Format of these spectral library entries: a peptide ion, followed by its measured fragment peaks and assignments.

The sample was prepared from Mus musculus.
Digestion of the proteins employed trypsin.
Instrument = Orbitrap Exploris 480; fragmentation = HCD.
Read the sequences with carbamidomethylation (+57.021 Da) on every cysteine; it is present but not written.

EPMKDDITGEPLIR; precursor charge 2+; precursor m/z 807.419
110.071: 54
129.102: 132
147.112: 59
155.118: 65
175.119: 81 = y1+
194.419: 22
199.108: 44 = a2+
203.121: 100
231.116: 53
260.142: 52 = internal MK
260.198: 28
288.203: 47 = y2+
340.135: 27 = b3-H2O+
358.157: 22
369.179: 23
437.231: 24
498.344: 119 = y4+
500.220: 44
531.267: 31
540.260: 28
583.254: 54 = b5-H2O+
589.302: 30
608.795: 25
614.288: 32
628.847: 67 = y11++
629.339: 24
657.833: 67
684.417: 74
693.328: 59
693.819: 27
694.365: 40 = y12++
698.281: 55 = b6-H2O+
729.328: 28
742.882: 59
749.860: 24
750.851: 47
751.363: 28
758.380: 66
767.310: 24
785.450: 172 = y7+
789.402: 60
797.884: 50
798.408: 999 = p-H2O++
811.363: 27 = b7-H2O+
841.417: 26
857.382: 54
898.537: 54 = y8+
928.411: 169
942.458: 74
943.479: 26
999.453: 296
1013.557: 80 = y9+
1098.505: 113
1128.592: 184 = y10+
1177.578: 60
1199.577: 46
1256.600: 148
1257.673: 33
1299.594: 22
1326.627: 31 = b12+
1354.564: 42
1367.637: 22
1385.644: 115
1387.731: 45 = y12+
Confidence: 99%

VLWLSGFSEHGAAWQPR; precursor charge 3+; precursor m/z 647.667
110.071: 472 = H immonium
119.081: 78
120.081: 407 = F immonium
129.103: 105
136.075: 269
143.118: 294
147.113: 131
159.092: 669 = W immonium
171.113: 173
175.119: 109 = y1+
185.165: 554 = a2+
199.180: 266
213.160: 219 = b2+
219.150: 227
227.176: 75
235.119: 118
247.144: 117
255.148: 108 = y2-NH3+
260.199: 73
272.175: 317 = y2+
300.171: 178 = internal LW
399.240: 69 = b3+
461.735: 117 = y8++
497.807: 88
553.320: 92
562.328: 161
571.274: 69
586.313: 67 = y4+
608.816: 78
610.301: 85
624.386: 69
625.376: 73
643.309: 112 = y11++
657.345: 77 = y5+
671.818: 227 = y12++
690.337: 136
695.849: 115
715.333: 999 = y13++
722.361: 70
748.362: 144
762.876: 76 = y14-H2O++
771.878: 605 = y14++
785.408: 345 = y7+
791.866: 176
824.511: 223
827.464: 70
848.418: 241
853.411: 236
855.904: 70 = y15-H2O++
856.410: 127 = y15-NH3++
864.921: 516 = y15++
921.464: 97 = y16++
922.461: 270 = y8+
927.459: 87
952.484: 128
994.605: 183
995.594: 77
1034.576: 74
1081.529: 105
1082.519: 72
1123.649: 126
1138.529: 121 = y10+
1429.655: 81 = y13+
1430.673: 93
Confidence: 99%

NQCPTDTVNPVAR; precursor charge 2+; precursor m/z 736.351
110.071: 14
115.050: 15
118.842: 52
118.953: 21
129.102: 25
132.077: 151
133.043: 114 = C(cam) immonium
156.076: 14
175.119: 49 = y1+
186.086: 19
198.086: 14
209.055: 31
215.113: 20 = a2+
225.098: 18 = b2-H2O+
226.082: 123 = b2-NH3+
243.109: 403 = b2+
246.155: 29 = y2+
260.135: 67
277.091: 15
289.094: 17
294.116: 15
341.090: 22
359.138: 15 = internal CPT
369.083: 27
375.143: 27 = a3+
386.112: 43 = b3-NH3+
403.140: 268 = b3+
404.138: 38
442.278: 126 = y4+
474.164: 19 = internal CPTD
535.288: 85 = y10++
556.320: 91 = y5+
565.278: 46
597.782: 16
606.295: 55 = y11-H2O++
606.789: 36 = y11-NH3++
615.301: 196 = y11++
618.282: 15
628.289: 15
655.390: 54 = y6+
657.320: 18
670.321: 25 = y12-H2O++
704.314: 33
718.829: 17
719.322: 28
727.346: 21 = p-H2O++
727.849: 29 = p-H2O++ M+1
756.440: 110 = y7+
757.429: 39
833.367: 15
871.466: 80 = y8+
872.455: 27
972.509: 83 = y9+
973.499: 38
1051.555: 49 = y10-H2O+
1052.543: 24 = y10-NH3+
1069.566: 999 = y10+
1069.872: 20
1070.277: 14
1129.527: 16
1211.537: 15
1212.578: 18 = y11-NH3+
1229.596: 285 = y11+
1231.575: 31
Confidence: 99%

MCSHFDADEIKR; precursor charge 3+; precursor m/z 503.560
110.071: 160 = H immonium
120.081: 790 = F immonium
129.102: 504
136.076: 88
147.113: 107
149.075: 146
155.081: 177
175.071: 89
175.119: 279 = y1+
197.128: 228
199.181: 690
215.139: 328
225.100: 120
225.122: 133
227.175: 174
233.165: 702
241.082: 99
243.134: 117
259.093: 119
261.159: 416
264.168: 77 = y4-H2O++
288.204: 81
302.150: 96
304.160: 85
354.168: 91
391.194: 476
420.210: 103
460.217: 78
475.218: 97
485.276: 118
493.778: 120
494.273: 122
494.751: 98
545.343: 100 = y4+
546.288: 77
547.294: 120
565.784: 217 = y9++
594.807: 231
604.302: 155
609.299: 249 = y10++
631.285: 126
632.289: 808
633.315: 361
634.326: 159
660.366: 80 = y5+
677.341: 86
689.316: 314 = y11++
702.328: 135
703.331: 163
719.334: 277
731.406: 89 = y6+
744.354: 97
746.332: 757
762.367: 344
775.412: 233
776.396: 230
777.384: 477
778.387: 999
832.416: 106
846.434: 151 = y7+
859.423: 141
876.459: 299
891.464: 101
993.500: 192 = y8+
Confidence: 99%